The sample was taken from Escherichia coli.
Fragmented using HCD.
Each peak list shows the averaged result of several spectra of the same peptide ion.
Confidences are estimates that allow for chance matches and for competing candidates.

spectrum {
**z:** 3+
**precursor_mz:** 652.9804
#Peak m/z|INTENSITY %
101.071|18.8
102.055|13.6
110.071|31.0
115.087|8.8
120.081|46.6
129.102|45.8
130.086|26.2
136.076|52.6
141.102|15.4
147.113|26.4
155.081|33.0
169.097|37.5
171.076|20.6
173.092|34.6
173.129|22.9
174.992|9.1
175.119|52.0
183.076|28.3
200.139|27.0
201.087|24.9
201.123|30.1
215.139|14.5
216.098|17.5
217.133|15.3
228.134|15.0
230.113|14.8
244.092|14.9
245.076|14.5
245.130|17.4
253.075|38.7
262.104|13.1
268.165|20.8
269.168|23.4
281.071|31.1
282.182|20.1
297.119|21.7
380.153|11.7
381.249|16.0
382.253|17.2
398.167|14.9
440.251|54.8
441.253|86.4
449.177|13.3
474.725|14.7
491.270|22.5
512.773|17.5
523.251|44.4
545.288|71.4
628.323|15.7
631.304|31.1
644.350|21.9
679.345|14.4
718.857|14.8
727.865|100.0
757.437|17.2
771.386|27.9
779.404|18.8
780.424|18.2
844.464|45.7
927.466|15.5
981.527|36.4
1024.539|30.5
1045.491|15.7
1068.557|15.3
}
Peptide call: EANTSPGMTSHSLVPMAAR (near certain)
PTMs: none
Elemental formula: C80H133N25O28S2
Calculated monoisotopic mass: 1955.9193 Da
Bond coverage: 11 of 18
Taxon: Escherichia coli
Order not shown by the fragments: E1-A2, N3-T4, G7-T9, P15-A18
Ions assigned:
y14++	727.87
int(LVPM)	441.25
y5+	545.29
y1+	175.12
y8+	844.46
y9+	981.53
a2+	173.09
immonium H	110.07
b2-H2O+	183.08
y15++	771.39
b2+	201.09
y9++	491.27
y6+	644.35
b3-H2O+	297.12
y7+	757.44
y10+	1068.56
b4-H2O+	398.17
y14-H2O++	718.86
y13++	679.35
a1+	102.06